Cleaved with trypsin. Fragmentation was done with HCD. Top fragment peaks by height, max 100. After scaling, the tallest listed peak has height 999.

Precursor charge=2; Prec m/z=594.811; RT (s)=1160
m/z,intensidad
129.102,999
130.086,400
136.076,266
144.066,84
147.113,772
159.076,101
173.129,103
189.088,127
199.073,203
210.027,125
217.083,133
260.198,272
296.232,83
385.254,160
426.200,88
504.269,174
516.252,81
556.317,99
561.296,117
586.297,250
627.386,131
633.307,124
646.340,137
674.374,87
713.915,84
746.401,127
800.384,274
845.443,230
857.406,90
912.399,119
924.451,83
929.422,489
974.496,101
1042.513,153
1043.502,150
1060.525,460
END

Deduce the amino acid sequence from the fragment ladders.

The precursor has m/z 594.811 and charge 2+, which gives a neutral mass of 1187.607 Da.

Series: y; read from: C-terminus; start: water plus a proton (19.018):
y1 147.113: +128.095 = K
y2 260.198: +113.085 = L/I
y4 504.269: +244.071 = a gap, perhaps D + E, or M(+15.99) + P
y5 633.307: +129.038 = E
y6 746.401: +113.094 = L/I
y(n) 1060.525: +314.124 = a gap, perhaps Q + W
The whole peptide (MH+) lies 128.09 above the last y ion, matching K

For the b series, read from the N-terminus and start from a proton (1.007):
b(n) 556.317: +555.310 = an unread stretch
b(n) 800.384: +244.067 = a gap, perhaps D + E
b(n) 929.422: +129.038 = E
b(n) 1042.513: +113.091 = L/I
Remaining mass between the last b ion and MH+ - H2O: 128.09 = K

The complement of y 504.269 lies 115.03 from b 800.384: D

Together the steps give K[gap 314.124]LEDELK, with each open stretch written as its mass. L is written for L/I.

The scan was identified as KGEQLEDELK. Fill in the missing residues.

The gap of 314.124 is GEQ, calculated 314.123.
Whole peptide: calculated 1187.603 Da, measured 1187.607.

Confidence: very strong, 99%
Peaks accounted for: 129.102 y1-H2O, 147.113 y1, 929.422 b8, 1060.525 y9, 130.086 y1-NH3, 800.384 b7, 260.198 y2, 586.297 prec-NH3 2+, 504.269 y4, 1042.513 b9, 1043.502 y9-NH3, 746.401 y6, 633.307 y5, 912.399 b8-NH3, 556.317 b5, 426.200 b4-NH3